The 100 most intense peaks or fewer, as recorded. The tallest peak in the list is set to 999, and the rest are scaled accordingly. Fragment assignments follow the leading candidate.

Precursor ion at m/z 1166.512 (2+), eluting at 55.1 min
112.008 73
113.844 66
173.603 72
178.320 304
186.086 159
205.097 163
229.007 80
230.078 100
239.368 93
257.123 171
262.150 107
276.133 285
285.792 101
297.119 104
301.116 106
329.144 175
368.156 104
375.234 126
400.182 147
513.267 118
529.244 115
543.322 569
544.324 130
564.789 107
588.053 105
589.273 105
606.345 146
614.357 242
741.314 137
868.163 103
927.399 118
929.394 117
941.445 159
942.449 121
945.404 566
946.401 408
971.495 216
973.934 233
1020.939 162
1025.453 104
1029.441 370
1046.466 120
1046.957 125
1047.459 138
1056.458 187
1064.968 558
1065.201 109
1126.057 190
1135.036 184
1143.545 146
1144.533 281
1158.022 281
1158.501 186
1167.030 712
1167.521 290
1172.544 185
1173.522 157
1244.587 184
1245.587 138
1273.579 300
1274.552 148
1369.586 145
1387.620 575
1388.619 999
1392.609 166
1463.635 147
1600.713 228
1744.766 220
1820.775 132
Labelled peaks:
  205.10 y1+ +W
  276.13 y2+ +A
  589.27 y5+ +QGQ
  945.40 y9+
  329.14 b3+ +VND
  400.18 b4+ +A
  513.27 b5+ +L
  1025.45 b10+
  1172.54 b11+ +F
  1273.58 b12+ +T
  1387.62 b13+ +N
  927.40 y9-H2O+
  1144.53 a11+
  1245.59 a12+
  257.12 internal GQA
  301.12 internal NDA
  946.40 y9+ isotope
Candidate peptides:
1) VNDALSSSNHFTNPDGSQGQAW [90%]
Formula: C98H142N30O37 | Calculated monoisotopic mass: 2331.0152 Da | Explained intensity: 28% | Bond coverage: 10 of 21 | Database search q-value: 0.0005

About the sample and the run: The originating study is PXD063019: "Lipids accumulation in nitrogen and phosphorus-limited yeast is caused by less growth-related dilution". Organisms in this study: Yarrowia lipolytica and Rhodotorula toruloides. Sample conditions: strain: IFO0880; material: cells; method: label-free data-dependent acquisition, Orbitrap Fusion Lumos. The digestion used trypsin. Dissociation method: HCD.